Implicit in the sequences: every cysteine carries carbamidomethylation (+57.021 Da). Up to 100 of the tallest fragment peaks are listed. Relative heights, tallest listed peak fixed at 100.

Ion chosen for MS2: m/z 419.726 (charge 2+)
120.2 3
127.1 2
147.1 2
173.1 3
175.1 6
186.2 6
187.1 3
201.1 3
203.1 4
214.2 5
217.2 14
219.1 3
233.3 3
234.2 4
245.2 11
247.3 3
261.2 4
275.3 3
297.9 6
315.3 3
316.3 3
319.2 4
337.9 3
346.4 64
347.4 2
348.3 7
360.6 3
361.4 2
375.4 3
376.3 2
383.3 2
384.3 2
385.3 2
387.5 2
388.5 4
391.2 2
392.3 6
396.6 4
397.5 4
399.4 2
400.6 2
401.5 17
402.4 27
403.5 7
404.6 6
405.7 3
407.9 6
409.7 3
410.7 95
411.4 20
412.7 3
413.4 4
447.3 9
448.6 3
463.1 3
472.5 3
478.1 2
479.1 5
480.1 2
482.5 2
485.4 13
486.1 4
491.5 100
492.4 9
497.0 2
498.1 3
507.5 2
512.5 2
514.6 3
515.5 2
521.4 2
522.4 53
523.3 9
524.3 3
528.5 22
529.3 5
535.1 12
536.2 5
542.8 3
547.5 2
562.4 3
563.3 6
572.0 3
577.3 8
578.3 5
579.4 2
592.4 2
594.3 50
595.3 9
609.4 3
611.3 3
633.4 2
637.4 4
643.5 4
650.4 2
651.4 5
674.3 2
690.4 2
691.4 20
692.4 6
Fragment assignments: 147.1 (y1), 261.2 (y2), 348.3 (y3), 447.3 (y4), 594.3 (y5), 691.4 (y6), 346.4 (y6++), 245.2 (b2), 392.3 (b3), 491.5 (b4), 577.3 (y5-NH3), 217.2 (a2), 410.7 (parent-H2O++), 492.4 (b4 isotope), 595.3 (y5 isotope)
Best candidate: FPFVSNK
Conf.: 0.99
Monoisotopic mass: 837.4385 Da | Matched intensity: 49% | Bonds covered: 6 of 6 | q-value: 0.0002 | Order not shown by the fragments: none

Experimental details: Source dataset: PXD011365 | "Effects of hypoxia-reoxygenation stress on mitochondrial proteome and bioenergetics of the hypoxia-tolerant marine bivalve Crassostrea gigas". This one is from Magallana gigas. Conditions of this sample: material: gill mitochondria; extract: phosphoprotein-enriched mitochondrial proteins. Protease for the digest: trypsin. Fragmented by CID. MS2 resolution: low (0.5 m/z tolerance).